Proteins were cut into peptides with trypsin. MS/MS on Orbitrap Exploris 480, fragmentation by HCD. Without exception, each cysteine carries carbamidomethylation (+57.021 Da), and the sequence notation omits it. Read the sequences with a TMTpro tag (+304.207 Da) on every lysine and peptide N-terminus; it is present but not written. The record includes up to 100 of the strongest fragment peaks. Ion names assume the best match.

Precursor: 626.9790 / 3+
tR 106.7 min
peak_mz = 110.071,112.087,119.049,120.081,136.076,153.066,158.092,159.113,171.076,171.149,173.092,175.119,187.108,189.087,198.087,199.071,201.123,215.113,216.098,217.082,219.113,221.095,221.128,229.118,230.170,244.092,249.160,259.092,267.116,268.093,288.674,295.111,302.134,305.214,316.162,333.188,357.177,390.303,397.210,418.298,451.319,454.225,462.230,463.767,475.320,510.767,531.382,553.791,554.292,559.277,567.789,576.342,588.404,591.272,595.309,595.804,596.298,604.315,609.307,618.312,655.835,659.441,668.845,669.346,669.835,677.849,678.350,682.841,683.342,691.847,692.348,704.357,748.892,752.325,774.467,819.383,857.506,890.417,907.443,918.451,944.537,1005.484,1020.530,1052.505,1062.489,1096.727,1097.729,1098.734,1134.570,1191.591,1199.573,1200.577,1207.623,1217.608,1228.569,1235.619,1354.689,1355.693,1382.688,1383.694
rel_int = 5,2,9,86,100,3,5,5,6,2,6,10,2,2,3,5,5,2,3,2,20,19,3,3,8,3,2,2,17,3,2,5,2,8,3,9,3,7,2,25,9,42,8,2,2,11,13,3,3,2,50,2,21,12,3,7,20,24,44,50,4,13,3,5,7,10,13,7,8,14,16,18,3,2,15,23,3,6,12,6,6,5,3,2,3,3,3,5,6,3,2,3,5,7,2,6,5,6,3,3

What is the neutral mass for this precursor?
Evaluating 3 × (m/z − 1.00728) gives 1877.915 Da.

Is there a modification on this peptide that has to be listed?
No.

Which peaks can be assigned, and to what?
- 221.10: y2 +MA
- 576.34: b2 +RD
- 288.67: b2++
- 907.44: b5 +ESD
- 454.23: b5++
- 1020.53: b6 +I
- 510.77: b6++
- 1134.57: b7 +N
- 567.79: b7++
- 1235.62: b8 +T
- 618.31: b8++
- 1382.69: b9 +F
- 691.85: b9++
- 890.42: b5-NH3
- 559.28: b7-NH3++
- 1217.61: b8-H2O
- 609.31: b8-H2O++
- 682.84: b9-H2O++
- 1207.62: a8
- 1354.69: a9
- 189.09: internal ES-CO
- 198.09: internal NT-H2O
- 199.07: internal ES-H2O
- 201.12: internal DI-CO
- 216.10: internal NT
- 217.08: internal ES
- 229.12: internal DI
- 267.12: internal YM-CO
- 295.11: internal YM
- 112.09: imm R-NH3
- 120.08: imm F
- 136.08: imm Y
- 305.21: intact tag
- 683.34: b9-H2O++ isotope
- 692.35: b9++ isotope
- 1355.69: a9 isotope
- 1383.69: b9 isotope

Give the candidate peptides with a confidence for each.
RDESDINTFIYMA (secure, 99%)
Likely interfering peptide: ILGADTSVDLEETGR [z=3] - y1 175.12, y3 333.19, y4 462.23, b2 531.38, b3 588.40, y5 591.27, b4 659.44, y6 704.36, b5 774.47, y7 819.38, y8 918.45, y9 1005.48